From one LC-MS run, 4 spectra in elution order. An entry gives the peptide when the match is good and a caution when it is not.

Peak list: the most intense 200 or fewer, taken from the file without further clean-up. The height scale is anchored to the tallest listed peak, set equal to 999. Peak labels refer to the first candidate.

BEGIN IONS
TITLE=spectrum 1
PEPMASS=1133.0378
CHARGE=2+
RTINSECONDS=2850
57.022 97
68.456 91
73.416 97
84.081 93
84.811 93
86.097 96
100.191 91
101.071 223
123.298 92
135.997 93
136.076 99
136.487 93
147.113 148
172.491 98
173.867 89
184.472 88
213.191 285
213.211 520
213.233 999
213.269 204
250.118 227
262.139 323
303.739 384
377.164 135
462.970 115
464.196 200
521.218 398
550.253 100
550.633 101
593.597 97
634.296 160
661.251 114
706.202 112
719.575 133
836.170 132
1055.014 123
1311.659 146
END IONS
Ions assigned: y(1)+ = 147.113, y(2)+ = 262.139, y(3)+ = 377.164, y(4)+ = 464.196, y(5)+ = 521.218, y(6)+ = 634.296, a(2)+ = 250.118, K-NH3 immonium = 84.081, L/I immonium = 86.097, Q immonium = 101.071, Y immonium = 136.076
Sequence: NYQGHDLITTDGTTLLGSDDK as its M+1 isotope
Conf.: 90%
Alternatives: none close
Formula: C95H150N26O38 | Bond coverage: 6 of 20 | Neutral mass: 2264.061 Da (M+1 peak)

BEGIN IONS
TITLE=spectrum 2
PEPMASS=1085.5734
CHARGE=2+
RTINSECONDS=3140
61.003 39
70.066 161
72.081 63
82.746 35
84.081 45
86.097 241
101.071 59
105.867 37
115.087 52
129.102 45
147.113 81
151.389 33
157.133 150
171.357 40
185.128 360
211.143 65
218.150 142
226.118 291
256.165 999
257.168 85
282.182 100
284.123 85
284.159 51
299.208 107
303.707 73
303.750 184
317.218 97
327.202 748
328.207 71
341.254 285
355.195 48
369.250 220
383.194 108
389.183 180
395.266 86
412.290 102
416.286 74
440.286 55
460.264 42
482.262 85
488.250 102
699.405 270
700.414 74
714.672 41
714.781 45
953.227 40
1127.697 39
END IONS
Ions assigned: y(1)+ = 147.113, y(2)+ = 218.150, y(3)+ = 317.218, y(4)+ = 416.286, y(7)+ = 699.405, b(2)+ = 185.128, b(3)+ = 256.165, b(4)+ = 369.250, b(5)+ = 440.286, y(1)-H2O+ = 129.102, y(3)-H2O+ = 299.208, a(2)+ = 157.133, a(4)+ = 341.254, a(5)+ = 412.290, internal-PQ = 226.118, internal-IAP = 282.182, internal-PAD = 284.123, internal-AAIA = 327.202, internal-VPAD = 383.194, internal-PQY = 389.183, internal-PADVV = 482.262, internal-PQYV = 488.250, P immonium = 70.066, V immonium = 72.081, K-NH3 immonium = 84.081, L/I immonium = 86.097, Q immonium = 101.071, b(3)+ iso1 = 257.168, internal-AAIA iso1 = 328.207, y(7)+ iso1 = 700.414
Sequence: IAAIAPQYVSDDQVPADVVAK
Conf.: 90%
Alternatives: none close
Formula: C97H156N24O32 | Bond coverage: 9 of 20 | Neutral mass: 2169.132 Da

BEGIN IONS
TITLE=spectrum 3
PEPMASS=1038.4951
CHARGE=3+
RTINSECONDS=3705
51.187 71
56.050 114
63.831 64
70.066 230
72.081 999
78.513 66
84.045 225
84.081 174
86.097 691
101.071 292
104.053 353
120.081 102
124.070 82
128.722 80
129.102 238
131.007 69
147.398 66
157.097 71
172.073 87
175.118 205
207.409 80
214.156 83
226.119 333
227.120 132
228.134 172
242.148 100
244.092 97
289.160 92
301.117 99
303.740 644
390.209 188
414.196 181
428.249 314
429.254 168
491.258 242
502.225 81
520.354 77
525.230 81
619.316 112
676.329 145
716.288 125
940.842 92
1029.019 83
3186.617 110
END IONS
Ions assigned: y(1)+ = 175.118, y(2)+ = 289.160, y(3)+ = 390.209, y(4)+ = 491.258, y(5)+ = 619.316, y(6)+ = 676.329, b(4)-NH3+ = 502.225, internal-GV-CO = 129.102, internal-GV = 157.097, internal-GN = 172.073, internal-QI-CO = 214.156, internal-VQ = 228.134, internal-QI = 242.148, internal-QD = 244.092, internal-IGNE = 414.196, V immonium = 72.081, E-H2O immonium = 84.045, K-NH3 immonium = 84.081, L/I immonium = 86.097, Q immonium = 101.071, M immonium = 104.053, F immonium = 120.081
Sequence: KFQDAGVDVGMVQIGNEITNGMMGQTTNR as its M+2 isotope
Conf.: 55%
Alternatives: none of these (45%)
Neutral mass: 3112.463 Da (M+2 peak)

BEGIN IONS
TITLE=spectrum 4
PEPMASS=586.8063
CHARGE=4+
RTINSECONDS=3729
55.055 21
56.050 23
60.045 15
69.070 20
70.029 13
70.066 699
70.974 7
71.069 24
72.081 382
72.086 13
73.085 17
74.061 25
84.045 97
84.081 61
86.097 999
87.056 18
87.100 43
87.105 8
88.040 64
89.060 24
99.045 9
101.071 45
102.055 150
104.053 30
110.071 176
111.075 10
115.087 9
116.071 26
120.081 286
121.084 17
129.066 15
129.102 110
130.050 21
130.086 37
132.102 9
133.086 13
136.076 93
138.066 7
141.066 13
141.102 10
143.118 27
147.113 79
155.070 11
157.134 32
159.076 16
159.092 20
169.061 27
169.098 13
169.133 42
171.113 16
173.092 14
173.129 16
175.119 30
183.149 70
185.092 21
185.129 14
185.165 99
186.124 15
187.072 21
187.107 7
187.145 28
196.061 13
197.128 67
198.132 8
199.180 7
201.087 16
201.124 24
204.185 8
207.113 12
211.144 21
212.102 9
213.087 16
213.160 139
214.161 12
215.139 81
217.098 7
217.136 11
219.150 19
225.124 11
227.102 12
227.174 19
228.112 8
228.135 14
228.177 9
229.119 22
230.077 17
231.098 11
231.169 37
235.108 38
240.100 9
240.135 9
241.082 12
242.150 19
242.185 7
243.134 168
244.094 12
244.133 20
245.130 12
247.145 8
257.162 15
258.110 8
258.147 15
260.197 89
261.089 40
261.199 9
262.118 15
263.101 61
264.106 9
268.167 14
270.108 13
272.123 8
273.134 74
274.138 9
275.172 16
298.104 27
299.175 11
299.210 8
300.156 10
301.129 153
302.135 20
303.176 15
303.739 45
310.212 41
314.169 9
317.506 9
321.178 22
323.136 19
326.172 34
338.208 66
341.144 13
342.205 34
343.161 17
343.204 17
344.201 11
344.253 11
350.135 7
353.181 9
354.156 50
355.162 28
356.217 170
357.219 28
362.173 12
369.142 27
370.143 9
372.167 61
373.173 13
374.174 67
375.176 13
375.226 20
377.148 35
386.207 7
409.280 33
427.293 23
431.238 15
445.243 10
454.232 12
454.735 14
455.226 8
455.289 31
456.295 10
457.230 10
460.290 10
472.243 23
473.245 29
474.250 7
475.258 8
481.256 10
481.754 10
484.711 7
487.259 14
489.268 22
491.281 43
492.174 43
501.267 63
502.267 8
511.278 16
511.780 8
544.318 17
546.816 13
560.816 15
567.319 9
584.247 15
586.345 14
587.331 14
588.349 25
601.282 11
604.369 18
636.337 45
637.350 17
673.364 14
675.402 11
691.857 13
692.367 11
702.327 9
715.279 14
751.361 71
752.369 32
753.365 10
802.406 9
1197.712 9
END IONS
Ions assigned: y(1)+ = 147.113, y(1)++ = 74.061, y(2)+ = 260.197, y(3)+ = 375.226, y(4)+ = 489.268, y(5)+ = 636.337, y(6)+ = 751.361, y(8)++ = 481.256, b(2)+ = 301.129, b(3)+ = 372.167, b(5)+ = 584.247, b(8)++ = 454.735, b(9)++ = 511.278, b(10)++ = 560.816, b(12)++ = 691.857, y(1)-H2O+ = 129.102, y(1)-NH3+ = 130.086, y(2)-H2O+ = 242.185, y(4)-NH3+ = 472.243, b(3)-H2O+ = 354.156, a(2)+ = 273.134, internal-AP-CO = 141.102, internal-AP = 169.098, internal-PV-CO = 169.133, internal-PL-CO = 183.149, internal-PD-CO = 185.092, internal-VI-CO = 185.165, internal-PV = 197.128, internal-LD-CO = 201.124, internal-YA-CO = 207.113, internal-PL = 211.144, internal-PD = 213.087, internal-VI = 213.160, internal-VF-CO = 219.150, internal-LD = 229.119, internal-ND = 230.077, internal-YA = 235.108, internal-VF = 247.145, internal-FN = 262.118, internal-FD = 263.101, internal-PVI = 310.212, internal-DPL = 326.172, internal-NDL = 343.161, internal-VFD = 362.173, internal-DFN = 377.148, internal-PVIV = 409.280, internal-IVFD = 475.258, internal-DFND = 492.174, P immonium = 70.066, V immonium = 72.081, K-NH3 immonium = 84.081, L/I immonium = 86.097, N immonium = 87.056, D immonium = 88.040, H immonium = 110.071, F immonium = 120.081, Y immonium = 136.076, P immonium iso1 = 71.069, V immonium iso1 = 73.085, L/I immonium iso1 = 87.100, H immonium iso1 = 111.075, F immonium iso1 = 121.084, internal-PV iso1 = 198.132, internal-VI iso1 = 214.161, y(2)+ iso1 = 261.199, internal-FD iso1 = 264.106, a(2)+ iso1 = 274.138, b(2)+ iso1 = 302.135, b(3)+ iso1 = 373.173, y(8)++ iso1 = 481.754, b(9)++ iso1 = 511.780, y(6)+ iso1 = 752.369
Sequence: HYAPDKPVIVFDPLDFNDLK as its M+1 isotope
Conf.: 98%
Alternatives: none close
Formula: C111H163N25O31 | Bond coverage: 13 of 19 | Neutral mass: 2343.196 Da (M+1 peak)

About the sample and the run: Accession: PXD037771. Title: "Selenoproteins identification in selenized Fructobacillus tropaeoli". The sample was taken from Fructobacillus tropaeoli. Digested with trypsin. Recorded with HCD fragmentation (instrument: Q Exactive HF).